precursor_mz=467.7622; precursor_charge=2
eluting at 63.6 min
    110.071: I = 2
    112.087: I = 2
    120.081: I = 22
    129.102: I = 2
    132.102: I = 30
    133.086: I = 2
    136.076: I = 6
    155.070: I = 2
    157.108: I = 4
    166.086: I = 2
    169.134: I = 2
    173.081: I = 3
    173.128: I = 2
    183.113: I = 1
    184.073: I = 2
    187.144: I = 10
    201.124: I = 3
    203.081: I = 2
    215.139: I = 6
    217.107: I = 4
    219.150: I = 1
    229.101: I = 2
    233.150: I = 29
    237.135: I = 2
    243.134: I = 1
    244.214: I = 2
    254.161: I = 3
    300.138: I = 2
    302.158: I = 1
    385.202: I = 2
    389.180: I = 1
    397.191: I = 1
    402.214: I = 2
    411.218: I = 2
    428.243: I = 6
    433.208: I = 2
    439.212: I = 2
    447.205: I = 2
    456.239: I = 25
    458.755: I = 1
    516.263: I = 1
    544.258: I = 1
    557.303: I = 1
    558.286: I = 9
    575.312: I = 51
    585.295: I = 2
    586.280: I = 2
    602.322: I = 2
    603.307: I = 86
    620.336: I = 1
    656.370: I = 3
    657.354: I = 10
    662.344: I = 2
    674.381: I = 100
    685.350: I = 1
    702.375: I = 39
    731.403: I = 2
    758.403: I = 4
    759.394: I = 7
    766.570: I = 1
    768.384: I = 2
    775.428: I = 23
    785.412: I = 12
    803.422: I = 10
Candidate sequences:
1. RPMAFVTL | 99%
Mods: none | Formula: C43H71N11O10S | Explained intensity: 82% | Backbone bonds with an ion: 6 of 7 | Source protein: Trafficking protein particle complex subunit 11 (TRAPPC11, Q7Z392) | Protein positions: 15-22 | Organism: Homo sapiens | Measured neutral mass: 933.510 Da | Order not shown by the fragments: R1-P2
Ions assigned:
immonium R-NH3	112.087
immonium F	120.081
y1	132.102
int(VT-CO)	173.128
int(VT-H2O)	183.113
int(VT)	201.124
y2-H2O	215.139
int(PM)	229.101
y2	233.150
b2-NH3	237.135
b2	254.161
int(PMA)	300.138
b5^2	302.158
b3	385.202
b7^2	402.214
a4	428.243
b4-NH3	439.212
int(PMAF)	447.205
b4	456.239
precursor-H2O^2	458.755
a5	575.312
b5-H2O	585.295
b5-NH3	586.280
b5	603.307
a6	674.381
b6-NH3	685.350
b6	702.375
a7	775.428
b7-H2O	785.412
b7	803.422

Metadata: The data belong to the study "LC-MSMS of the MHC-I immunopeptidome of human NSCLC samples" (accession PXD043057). Origin (species): Homo sapiens. Digestion enzyme: none used. The experiment used orbitrap as its mass spectrometer.